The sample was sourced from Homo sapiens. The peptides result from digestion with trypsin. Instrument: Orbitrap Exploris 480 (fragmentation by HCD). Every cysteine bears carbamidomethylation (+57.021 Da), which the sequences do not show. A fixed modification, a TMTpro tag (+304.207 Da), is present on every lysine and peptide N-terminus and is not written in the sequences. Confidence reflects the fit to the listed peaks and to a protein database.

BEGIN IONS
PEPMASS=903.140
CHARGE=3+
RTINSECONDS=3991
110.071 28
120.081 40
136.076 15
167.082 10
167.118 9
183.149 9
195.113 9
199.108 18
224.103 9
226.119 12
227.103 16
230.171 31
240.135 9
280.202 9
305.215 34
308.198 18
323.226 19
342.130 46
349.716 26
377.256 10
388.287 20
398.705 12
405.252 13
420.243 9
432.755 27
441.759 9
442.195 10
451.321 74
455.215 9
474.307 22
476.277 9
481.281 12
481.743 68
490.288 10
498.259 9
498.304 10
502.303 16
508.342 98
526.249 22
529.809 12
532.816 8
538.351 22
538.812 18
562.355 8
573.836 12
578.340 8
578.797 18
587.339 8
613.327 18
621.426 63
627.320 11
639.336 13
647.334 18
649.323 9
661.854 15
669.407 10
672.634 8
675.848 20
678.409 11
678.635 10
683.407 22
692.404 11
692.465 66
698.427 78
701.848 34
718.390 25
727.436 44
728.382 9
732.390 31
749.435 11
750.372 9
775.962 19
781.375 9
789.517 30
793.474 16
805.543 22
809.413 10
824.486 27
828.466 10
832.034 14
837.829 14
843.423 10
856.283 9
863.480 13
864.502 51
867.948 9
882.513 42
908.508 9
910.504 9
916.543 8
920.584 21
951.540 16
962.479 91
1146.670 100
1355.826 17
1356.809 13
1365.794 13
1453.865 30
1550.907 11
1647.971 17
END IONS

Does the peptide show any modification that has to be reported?
Affirmative: phosphorylation on T4 and phosphorylation on S6.

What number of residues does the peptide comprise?
It has 19 residues.

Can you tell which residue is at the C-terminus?
The residue is lysine (K).

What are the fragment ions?
451.321,y1 +K
508.342,y2 +G
621.426,y3 +L
692.465,y4 +A
805.543,y5 +I
920.584,y6 +D
1146.670,y8 +PE
573.836,y8++
1356.809,y10 +PI
1453.865,y11 +P
727.436,y11++
1550.907,y12 +P
775.962,y12++
1647.971,y13 +P
824.486,y13++
308.198,b3++ +GPR
398.705,b4++ +T(+79.97)
781.375,b11++
698.427,b4-H3PO4
349.716,b4-H3PO4++
962.479,b6-H3PO4
481.743,b6-H3PO4++
578.797,b8-H3PO4++
627.320,b9-H3PO4++
675.848,b10-H3PO4++
732.390,b11-H3PO4++
167.118,int PP-CO
195.113,int PP
199.108,int PE-CO
227.103,int PE
342.130,int PED
405.252,int PPPI
455.215,int IPED
502.303,int PPPPI
526.249,int PEDIA
639.336,int PEDIAL
649.323,int PPIPED
305.215,intact tag

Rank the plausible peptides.
GPRT(+79.97)PS(+79.97)PPPPIPEDIALGK (99%)